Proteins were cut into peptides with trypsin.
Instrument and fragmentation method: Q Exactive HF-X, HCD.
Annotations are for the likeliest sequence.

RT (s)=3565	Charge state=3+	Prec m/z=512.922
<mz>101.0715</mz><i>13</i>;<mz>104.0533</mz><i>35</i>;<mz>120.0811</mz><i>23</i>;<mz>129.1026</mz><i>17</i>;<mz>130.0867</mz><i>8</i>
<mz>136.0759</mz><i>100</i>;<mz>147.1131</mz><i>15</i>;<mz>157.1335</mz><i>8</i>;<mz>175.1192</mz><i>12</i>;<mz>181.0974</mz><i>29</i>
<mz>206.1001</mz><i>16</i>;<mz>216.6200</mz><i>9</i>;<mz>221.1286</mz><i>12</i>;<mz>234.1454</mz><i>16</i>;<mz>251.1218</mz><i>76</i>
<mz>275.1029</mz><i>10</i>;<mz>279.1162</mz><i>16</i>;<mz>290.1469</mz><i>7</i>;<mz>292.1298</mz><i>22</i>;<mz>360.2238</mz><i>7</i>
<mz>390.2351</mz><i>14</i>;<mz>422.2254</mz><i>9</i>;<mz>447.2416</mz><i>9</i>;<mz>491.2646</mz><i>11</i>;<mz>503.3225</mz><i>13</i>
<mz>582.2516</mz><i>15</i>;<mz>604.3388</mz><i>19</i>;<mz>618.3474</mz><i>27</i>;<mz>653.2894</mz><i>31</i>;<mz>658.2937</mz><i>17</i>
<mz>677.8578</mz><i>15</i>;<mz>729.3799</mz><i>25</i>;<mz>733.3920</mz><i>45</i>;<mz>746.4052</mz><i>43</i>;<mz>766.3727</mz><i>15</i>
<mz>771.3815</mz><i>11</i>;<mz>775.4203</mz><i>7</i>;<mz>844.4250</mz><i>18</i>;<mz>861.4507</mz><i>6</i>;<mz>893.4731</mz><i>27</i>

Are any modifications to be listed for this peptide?
No modification to report.

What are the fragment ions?
175.1192 [y1+] | 290.1469 [y2+] | 582.2516 [y4+] | 653.2894 [y5+] | 766.3727 [y6+] | 658.2937 [b5+] | 771.3815 [b6+] | 861.4507 [y7-H2O+] | 101.0715 [imm Q] | 136.0759 [imm Y]

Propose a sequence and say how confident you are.
THYQQLLAYEDR, secure, 99%

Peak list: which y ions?
y1, y2, y4, y5 and y6.

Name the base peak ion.
The signal at m/z 136.0759 is annotated imm Y: the immonium ion of tyrosine.